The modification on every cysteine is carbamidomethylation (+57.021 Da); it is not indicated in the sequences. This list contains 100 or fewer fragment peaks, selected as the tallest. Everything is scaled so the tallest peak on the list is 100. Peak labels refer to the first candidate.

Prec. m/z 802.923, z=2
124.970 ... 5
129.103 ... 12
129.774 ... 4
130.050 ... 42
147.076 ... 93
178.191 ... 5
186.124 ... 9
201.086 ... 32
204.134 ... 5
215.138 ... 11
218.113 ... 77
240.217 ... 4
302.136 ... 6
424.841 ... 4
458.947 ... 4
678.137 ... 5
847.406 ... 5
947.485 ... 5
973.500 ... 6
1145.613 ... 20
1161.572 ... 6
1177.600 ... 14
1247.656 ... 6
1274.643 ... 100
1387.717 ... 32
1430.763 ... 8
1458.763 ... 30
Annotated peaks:
b12 1274.643
y1 147.076
y2 218.113
y1-NH3 130.050
y2-NH3 201.086
b13 1387.717
b14 1458.763
b11 1145.613
y11 1177.600
b2 215.138
a14 1430.763
internal-TAE 302.136
Top candidate: ITNVGNRFATAEIAQ
How sure: 90%
Other candidates: none
Modified residues: none | Calculated monoisotopic mass: 1603.8318 Da | Matched intensity: 84% | Bonds covered: 6 of 14 | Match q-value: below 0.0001 | Protein's organism: Nitrososphaera viennensis

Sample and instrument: Organism of origin: Nitrososphaera viennensis EN76. Biomass filtered, bead-beating lysis, TRIzol protein extraction, methanol/acetone wash, in-solution Lys-C/trypsin digestion, desalting; 0.5 µg peptides on EASY-Spray C18, label-free DDA HCD on Q Exactive Plus. Sample conditions: strain: EN76; material: cells; treatment: copper limitation (TETA chelator); time: 13 days; extract: TRIzol protein extract. Digestion protease: trypsin. MS used: Q Exactive Plus. Fragments with a clear isotope pattern were recalculated as singly charged ions.